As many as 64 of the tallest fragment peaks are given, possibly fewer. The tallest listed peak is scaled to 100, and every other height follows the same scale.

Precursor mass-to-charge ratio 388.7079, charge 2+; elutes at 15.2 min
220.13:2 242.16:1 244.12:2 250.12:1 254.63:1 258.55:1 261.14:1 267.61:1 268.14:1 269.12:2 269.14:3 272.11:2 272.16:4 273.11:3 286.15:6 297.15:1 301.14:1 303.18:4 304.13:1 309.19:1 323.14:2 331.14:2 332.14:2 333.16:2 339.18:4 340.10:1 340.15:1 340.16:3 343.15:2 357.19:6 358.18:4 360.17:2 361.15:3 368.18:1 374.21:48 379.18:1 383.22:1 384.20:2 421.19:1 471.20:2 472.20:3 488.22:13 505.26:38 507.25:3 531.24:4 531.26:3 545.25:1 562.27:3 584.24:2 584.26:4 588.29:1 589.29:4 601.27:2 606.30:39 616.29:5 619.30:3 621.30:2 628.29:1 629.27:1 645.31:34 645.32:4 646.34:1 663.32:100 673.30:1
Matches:
1. LGTMAQR | 99%
Modified residues: none
Share of listed intensity explained: 74%
Cleavages seen: 5 of 6
Organism: Caulobacter vibrioides
Measured neutral mass: 775.401 Da
Residues the ladder does not order: Q6-R7
Ion assignments: 272.16 (b3); 286.15 (y2-NH3); 303.18 (y2); 304.13 (int TMA); 331.14 (int MAQ); 357.19 (y3-NH3); 361.15 (int GTMA); 374.21 (y3); 488.22 (y4-NH3); 505.26 (y4); 588.29 (y5-H2O); 606.30 (y5); 645.31 (y6-H2O); 663.32 (y6)

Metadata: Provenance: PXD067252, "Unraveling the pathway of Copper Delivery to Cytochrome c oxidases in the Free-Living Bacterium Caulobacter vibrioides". Taxonomy: Caulobacter vibrioides NA1000. Recorded for this sample: strain: NA1000; material: whole cells. Enzyme used for proteolysis: trypsin. Measurements were performed with timsTOF Pro as the instrument.